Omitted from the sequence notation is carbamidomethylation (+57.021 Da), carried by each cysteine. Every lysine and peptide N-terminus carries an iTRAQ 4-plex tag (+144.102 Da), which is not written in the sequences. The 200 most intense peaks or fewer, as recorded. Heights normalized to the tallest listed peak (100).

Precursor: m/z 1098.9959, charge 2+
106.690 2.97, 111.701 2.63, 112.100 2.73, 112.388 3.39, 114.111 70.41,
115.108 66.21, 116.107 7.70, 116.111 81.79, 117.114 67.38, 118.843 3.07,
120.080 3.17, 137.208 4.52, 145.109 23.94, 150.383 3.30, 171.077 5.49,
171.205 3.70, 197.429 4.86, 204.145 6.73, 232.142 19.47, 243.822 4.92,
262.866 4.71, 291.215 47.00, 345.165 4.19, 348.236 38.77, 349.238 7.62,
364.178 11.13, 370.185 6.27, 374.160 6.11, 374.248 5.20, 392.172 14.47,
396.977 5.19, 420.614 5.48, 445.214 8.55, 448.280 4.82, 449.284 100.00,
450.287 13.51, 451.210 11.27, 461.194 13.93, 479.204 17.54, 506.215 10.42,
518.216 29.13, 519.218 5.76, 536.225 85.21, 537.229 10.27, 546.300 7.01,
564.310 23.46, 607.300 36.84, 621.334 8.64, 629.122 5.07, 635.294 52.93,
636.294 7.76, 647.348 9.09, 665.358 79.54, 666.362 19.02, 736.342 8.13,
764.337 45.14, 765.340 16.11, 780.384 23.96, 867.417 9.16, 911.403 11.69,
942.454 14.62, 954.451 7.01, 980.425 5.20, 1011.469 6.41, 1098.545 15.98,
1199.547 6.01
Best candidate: SCSGVEFSTSGSSN(+0.98)TDTGK - high, 99%
Formula: C82[13C]6H141N23[15N]2O38S
Mass error: +1.8 ppm
Intensity explained: 89%
Backbone bonds with an ion: 17 of 18
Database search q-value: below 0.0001
Taxon: Mus musculus
Measured neutral mass: 2195.977 Da
Assigned peaks:
449.284 y3
536.225 b4
116.111 reporter
665.358 y5
114.111 reporter
117.114 reporter
115.108 reporter
635.294 b5
291.215 y1
764.337 b6
348.236 y2
607.300 a5
518.216 b4-H2O
780.384 y6
145.109 cleaved tag
564.310 y4
232.142 b1
666.362 y5 13C
479.204 b3
765.340 b6 13C
392.172 b2
461.194 b3-H2O
450.287 y3 13C
911.403 b7
451.210 a3
364.178 a2
537.229 b4 13C
867.417 y7
647.348 y5-H2O
736.342 a6
636.294 b5 13C
116.107 reporter
349.238 y2 13C
954.451 y8
546.300 y4-H2O
204.145 a1
1011.469 y9
374.160 b2-H2O
1199.547 y11
519.218 b4-H2O 13C
980.425 b8-H2O
120.080 imm. F

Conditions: Source organism: Mus musculus. The peptides result from digestion with trypsin. Instrument = Q Exactive.